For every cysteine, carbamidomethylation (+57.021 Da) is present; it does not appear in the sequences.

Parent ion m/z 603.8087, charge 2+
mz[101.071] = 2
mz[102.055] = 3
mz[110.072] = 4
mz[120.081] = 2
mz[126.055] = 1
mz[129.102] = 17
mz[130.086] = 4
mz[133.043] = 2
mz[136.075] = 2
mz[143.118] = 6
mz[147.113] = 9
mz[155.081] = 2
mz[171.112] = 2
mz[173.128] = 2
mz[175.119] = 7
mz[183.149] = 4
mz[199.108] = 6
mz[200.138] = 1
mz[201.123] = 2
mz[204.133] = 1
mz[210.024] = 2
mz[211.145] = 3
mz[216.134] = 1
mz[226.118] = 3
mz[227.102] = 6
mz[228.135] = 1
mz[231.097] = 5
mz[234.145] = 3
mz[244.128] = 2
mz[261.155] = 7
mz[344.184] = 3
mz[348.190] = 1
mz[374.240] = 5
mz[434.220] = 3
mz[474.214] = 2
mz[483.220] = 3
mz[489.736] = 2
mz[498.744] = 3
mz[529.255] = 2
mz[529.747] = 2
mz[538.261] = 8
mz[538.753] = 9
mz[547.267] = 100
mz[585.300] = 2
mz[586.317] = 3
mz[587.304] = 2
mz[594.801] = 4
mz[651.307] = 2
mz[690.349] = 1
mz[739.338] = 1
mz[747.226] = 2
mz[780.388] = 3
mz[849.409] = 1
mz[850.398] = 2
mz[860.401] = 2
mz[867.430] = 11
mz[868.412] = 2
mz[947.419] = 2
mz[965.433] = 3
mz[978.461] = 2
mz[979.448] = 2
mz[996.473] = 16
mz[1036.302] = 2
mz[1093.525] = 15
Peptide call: IPESFRENSK [99%]
Elemental formula: C52H83N15O18; Mass error: -1.0 ppm; Backbone bonds with an ion: 6 of 9; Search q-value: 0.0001; Protein: Stomatin (Stom, P54116); Location: 15-24; Taxon: Mus musculus; Order not shown by the fragments: S4-E7
Peak labels: imm E at 102.055, imm F at 120.081, y1-H2O at 129.102, y1-NH3 at 130.086, y1 at 147.113, a2 at 183.149, PE-CO internal at 199.108, b2 at 211.145, y2-H2O at 216.134, PE internal at 227.102, y2 at 234.145, y3 at 348.190, y7 2+ at 434.220, y8-H2O 2+ at 489.736, y8 2+ at 498.744, y9-H2O 2+ at 538.261, y9-NH3 2+ at 538.753, y9 2+ at 547.267, prec-H2O 2+ at 594.801, y7-NH3 at 850.398, y7 at 867.430, y8-H2O at 978.461, y8-NH3 at 979.448, y8 at 996.473, y9 at 1093.525

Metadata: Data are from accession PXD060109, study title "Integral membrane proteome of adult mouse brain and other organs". This sample is of Mus musculus origin. Conditions of this sample: genotype: wild type; material: lung; extract: integral membrane fraction (carbonate-extracted); time: adult. Enzyme used for proteolysis: trypsin.